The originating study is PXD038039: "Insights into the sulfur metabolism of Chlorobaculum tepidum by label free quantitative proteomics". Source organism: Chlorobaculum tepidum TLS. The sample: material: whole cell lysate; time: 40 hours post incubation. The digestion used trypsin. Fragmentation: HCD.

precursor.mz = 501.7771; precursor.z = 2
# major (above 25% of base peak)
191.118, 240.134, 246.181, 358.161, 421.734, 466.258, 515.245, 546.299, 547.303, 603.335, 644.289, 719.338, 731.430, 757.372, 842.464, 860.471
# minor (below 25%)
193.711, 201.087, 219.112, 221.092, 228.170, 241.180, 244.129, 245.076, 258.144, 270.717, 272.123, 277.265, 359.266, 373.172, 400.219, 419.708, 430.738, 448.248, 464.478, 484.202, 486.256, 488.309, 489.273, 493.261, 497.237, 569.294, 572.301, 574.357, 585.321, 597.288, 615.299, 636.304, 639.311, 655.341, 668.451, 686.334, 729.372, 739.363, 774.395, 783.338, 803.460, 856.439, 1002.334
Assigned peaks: 246.18 -> y2, 359.27 -> y3, 488.31 -> y4, 603.34 -> y5, 731.43 -> y6, 860.47 -> y7, 430.74 -> y7 2+, 466.26 -> y8 2+, 272.12 -> b3, 400.22 -> b4, 515.25 -> b5, 644.29 -> b6, 757.37 -> b7, 856.44 -> b8, 228.17 -> y2-H2O, 585.32 -> y5-H2O, 842.46 -> y7-H2O, 421.73 -> y7-H2O 2+, 497.24 -> b5-H2O, 739.36 -> b7-H2O, 244.13 -> a3, 729.37 -> a7, 493.26 -> p-NH3 2+, 201.09 -> AE internal, 240.13 -> EK-H2O internal, 245.08 -> DE internal, 258.14 -> EK internal, 358.16 -> DEL internal, 373.17 -> EKD internal, 486.26 -> KDEL internal
Best match: AAEKDELVK
Conf.: confident, 99%
Next best: -
Modifications: none; Calculated monoisotopic mass: 1001.5393 Da; Matched intensity: 67%; Backbone bonds with an ion: 8 of 8; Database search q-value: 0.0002; Source protein: Cytochrome c, putative (CT1704, Q8KBS9); Observed mass: 1001.540 Da; Order taken from the database: none